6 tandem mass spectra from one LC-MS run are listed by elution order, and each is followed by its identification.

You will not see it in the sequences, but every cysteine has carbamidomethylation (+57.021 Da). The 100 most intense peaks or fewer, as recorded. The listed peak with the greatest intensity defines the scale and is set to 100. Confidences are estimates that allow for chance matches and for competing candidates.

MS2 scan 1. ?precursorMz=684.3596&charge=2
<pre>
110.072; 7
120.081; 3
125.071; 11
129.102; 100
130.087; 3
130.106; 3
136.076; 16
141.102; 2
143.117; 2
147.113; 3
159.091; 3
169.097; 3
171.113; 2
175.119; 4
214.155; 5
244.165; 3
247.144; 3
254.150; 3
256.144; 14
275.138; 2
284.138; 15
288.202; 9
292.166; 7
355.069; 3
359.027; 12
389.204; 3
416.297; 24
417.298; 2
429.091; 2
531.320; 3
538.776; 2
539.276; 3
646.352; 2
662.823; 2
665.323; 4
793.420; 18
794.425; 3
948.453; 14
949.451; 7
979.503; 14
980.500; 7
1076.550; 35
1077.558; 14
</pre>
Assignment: YKPWFDDLRK (99%)
Fragment annotation: y1 147.11; y3 416.30; y4 531.32; y5 646.35; y6 793.42; y7 979.50; y8 1076.55; y8++ 538.78; b2 292.17; y1-H2O 129.10; y1-NH3 130.09; b2-NH3 275.14; Imm-F 120.08; Imm-Y 136.08; Imm-W 159.09; y1-H2O isotope 130.11; y3 isotope 417.30; y8++ isotope 539.28; y6 isotope 794.43; y7 isotope 980.50; y8 isotope 1077.56

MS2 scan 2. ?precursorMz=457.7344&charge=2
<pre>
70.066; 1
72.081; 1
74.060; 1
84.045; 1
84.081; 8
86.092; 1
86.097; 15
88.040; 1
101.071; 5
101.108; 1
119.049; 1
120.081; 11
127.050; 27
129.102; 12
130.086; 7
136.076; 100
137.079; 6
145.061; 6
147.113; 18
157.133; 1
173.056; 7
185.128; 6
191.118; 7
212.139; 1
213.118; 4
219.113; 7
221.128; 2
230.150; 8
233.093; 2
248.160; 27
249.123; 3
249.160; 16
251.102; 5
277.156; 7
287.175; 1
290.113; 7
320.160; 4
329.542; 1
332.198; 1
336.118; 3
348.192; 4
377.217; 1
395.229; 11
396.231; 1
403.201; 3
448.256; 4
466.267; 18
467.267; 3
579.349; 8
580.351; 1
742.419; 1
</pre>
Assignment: GDYIAFTK (99%)
Fragment annotation: y1 147.11; y2 248.16; y3 395.23; y4 466.27; y5 579.35; y6 742.42; b2 173.06; b3 336.12; y1-H2O 129.10; y1-NH3 130.09; y2-H2O 230.15; y3-H2O 377.22; y4-H2O 448.26; a2 145.06; internal IA-CO 157.13; internal IA 185.13; internal AF-CO 191.12; internal AF 219.11; internal FT-CO 221.13; internal FT 249.12; internal YI-CO 249.16; internal YI 277.16; internal AFT 320.16; internal IAF 332.20; internal YIA 348.19; Imm-T 74.06; Imm-K-NH3 84.08; Imm-L/I 86.10; Imm-D 88.04; Imm-K 101.11; Imm-F 120.08; Imm-Y 136.08; Imm-Y isotope 137.08; y3 isotope 396.23; y4 isotope 467.27; y5 isotope 580.35

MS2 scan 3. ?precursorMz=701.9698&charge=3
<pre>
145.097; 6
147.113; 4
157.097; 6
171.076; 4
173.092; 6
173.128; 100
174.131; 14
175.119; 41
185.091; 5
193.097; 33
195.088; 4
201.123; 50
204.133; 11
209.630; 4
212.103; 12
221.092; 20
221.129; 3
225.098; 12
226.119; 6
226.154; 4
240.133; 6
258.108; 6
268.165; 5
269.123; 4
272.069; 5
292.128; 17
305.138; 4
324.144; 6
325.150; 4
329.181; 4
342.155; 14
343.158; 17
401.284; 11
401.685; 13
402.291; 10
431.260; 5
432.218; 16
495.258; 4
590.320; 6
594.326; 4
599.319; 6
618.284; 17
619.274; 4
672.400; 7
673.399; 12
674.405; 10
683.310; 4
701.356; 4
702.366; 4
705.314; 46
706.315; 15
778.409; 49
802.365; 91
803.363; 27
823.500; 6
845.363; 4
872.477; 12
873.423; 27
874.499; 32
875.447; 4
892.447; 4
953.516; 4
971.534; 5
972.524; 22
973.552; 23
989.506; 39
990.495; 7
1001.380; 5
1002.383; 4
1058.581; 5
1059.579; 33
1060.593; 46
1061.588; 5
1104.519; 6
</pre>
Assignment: GYAATSDGYDMVAPSGEGAER (90%)
Fragment annotation: y1 175.12; y4 432.22; y6 618.28; y7 705.31; y8 802.37; y8++ 401.69; b2 221.09; b3 292.13; b10 1001.38; a2 193.10; internal EGA 258.11; internal VAP 268.17; y7 isotope 706.32; y8 isotope 803.36; b10 isotope 1002.38

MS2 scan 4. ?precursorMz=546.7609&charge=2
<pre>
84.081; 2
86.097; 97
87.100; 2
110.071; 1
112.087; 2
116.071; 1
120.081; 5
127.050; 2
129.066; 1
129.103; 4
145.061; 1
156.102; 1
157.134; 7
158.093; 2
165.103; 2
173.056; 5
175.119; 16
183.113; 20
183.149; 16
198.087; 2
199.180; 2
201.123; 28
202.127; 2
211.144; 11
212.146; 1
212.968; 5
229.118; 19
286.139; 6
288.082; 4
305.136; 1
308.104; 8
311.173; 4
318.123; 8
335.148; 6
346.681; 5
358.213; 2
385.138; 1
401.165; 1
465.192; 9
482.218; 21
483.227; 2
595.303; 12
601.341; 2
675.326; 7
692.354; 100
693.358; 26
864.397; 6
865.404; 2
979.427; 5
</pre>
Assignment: LDGDPIFCR (99%)
Fragment annotation: y1 175.12; y2 335.15; y3 482.22; y4 595.30; y5 692.35; y5++ 346.68; y7 864.40; y8 979.43; b2 229.12; b3 286.14; b4 401.17; y1-NH3 158.09; y2-NH3 318.12; y3-NH3 465.19; y5-NH3 675.33; a2 201.12; internal DG-CO 145.06; internal DG 173.06; internal PI-CO 183.15; internal PI 211.14; internal DGD 288.08; internal FC 308.10; internal PIF 358.21; Imm-L/I 86.10; Imm-R-NH3 112.09; Imm-F 120.08; Imm-L/I isotope 87.10; a2 isotope 202.13; internal PI isotope 212.15; y5 isotope 693.36; y7 isotope 865.40

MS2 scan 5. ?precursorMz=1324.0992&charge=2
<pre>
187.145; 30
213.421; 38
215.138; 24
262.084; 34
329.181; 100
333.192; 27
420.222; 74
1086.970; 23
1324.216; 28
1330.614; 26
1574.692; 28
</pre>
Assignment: TINM[+15.9949]PNDATVEDCKQSYMLSWK (90%)
Fragment annotation: y2 333.19; y3 420.22; y10 1330.61; y12 1574.69; b2 215.14; b3 329.18; a2 187.15; internal NM[+15.9949] 262.08

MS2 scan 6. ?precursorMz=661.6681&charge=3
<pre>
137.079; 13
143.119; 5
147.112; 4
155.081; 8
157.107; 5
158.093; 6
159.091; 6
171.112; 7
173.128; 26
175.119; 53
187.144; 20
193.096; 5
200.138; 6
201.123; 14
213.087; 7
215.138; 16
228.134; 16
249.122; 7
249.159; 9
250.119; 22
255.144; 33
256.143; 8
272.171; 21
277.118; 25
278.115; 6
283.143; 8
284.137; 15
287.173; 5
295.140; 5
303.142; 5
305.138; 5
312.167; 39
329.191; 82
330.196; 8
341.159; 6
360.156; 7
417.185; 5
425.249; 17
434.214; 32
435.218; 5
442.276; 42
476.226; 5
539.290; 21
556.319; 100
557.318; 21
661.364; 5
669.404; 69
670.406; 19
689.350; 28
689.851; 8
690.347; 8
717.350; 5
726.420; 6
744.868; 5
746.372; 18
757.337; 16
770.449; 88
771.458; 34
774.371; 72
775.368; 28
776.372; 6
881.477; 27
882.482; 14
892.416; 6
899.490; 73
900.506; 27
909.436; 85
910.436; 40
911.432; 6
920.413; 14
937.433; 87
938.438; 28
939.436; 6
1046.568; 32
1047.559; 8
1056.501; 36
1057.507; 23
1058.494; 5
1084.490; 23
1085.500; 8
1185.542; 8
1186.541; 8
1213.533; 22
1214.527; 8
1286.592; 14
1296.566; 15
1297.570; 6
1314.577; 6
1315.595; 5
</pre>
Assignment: NYRPWGYFETLNIGPR (99%)
Fragment annotation: y1 175.12; y2 272.17; y3 329.19; y4 442.28; y5 556.32; y6 669.40; y7 770.45; y8 899.49; y9 1046.57; b2 278.12; b3 434.21; b5 717.35; b6 774.37; b7 937.43; b8 1084.49; b9 1213.53; b10 1314.58; y1-H2O 157.11; y1-NH3 158.09; y2-NH3 255.14; y3-NH3 312.17; y4-NH3 425.25; y5-NH3 539.29; y8-H2O 881.48; b3-NH3 417.19; b6-NH3 757.34; b7-NH3 920.41; b10-H2O 1296.57; a2 250.12; a5 689.35; a6 746.37; a7 909.44; a8 1056.50; a9 1185.54; a10 1286.59; internal IG-CO 143.12; internal GP 155.08; internal IG 171.11; internal TL-CO 187.14; internal LN-CO 200.14; internal TL 215.14; internal LN 228.13; internal FE-CO 249.12; internal PW-CO 256.14; internal FE 277.12; internal PW 284.14; internal PWG 341.16; Imm-W 159.09; y3 isotope 330.20; b3 isotope 435.22; y5 isotope 557.32; y6 isotope 670.41; a5 isotope 690.35; y7 isotope 771.46; b6 isotope 775.37; b6 2nd isotope 776.37; y8-H2O isotope 882.48; a7 isotope 910.44; a7 2nd isotope 911.43; b7 isotope 938.44; b7 2nd isotope 939.44; a8 isotope 1057.51; b8 isotope 1085.50; a9 isotope 1186.54; b9 isotope 1214.53; b10-H2O isotope 1297.57

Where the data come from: Origin (species): Hyphomicrobium sp. MC8b. Differential label-free shotgun proteomics of the unsequenced dichloromethane-degrading bacterium Hyphomicrobium sp. MC8b grown with dichloromethane or methanol as sole carbon source (five biological replicates each in the study), searched against a pan-proteome database of 13 Hyphomicrobium genomes. The aim was to identify proteins needed for dichloromethane degradation, notably the DcmA dehalogenase. The sample: strain: MC8b; material: cells; medium: mineral minimal medium; time: exponential phase; genome: PRJEB40967. Proteins were subjected to digestion with trypsin. Tandem mass spectra were obtained on Q Exactive HF.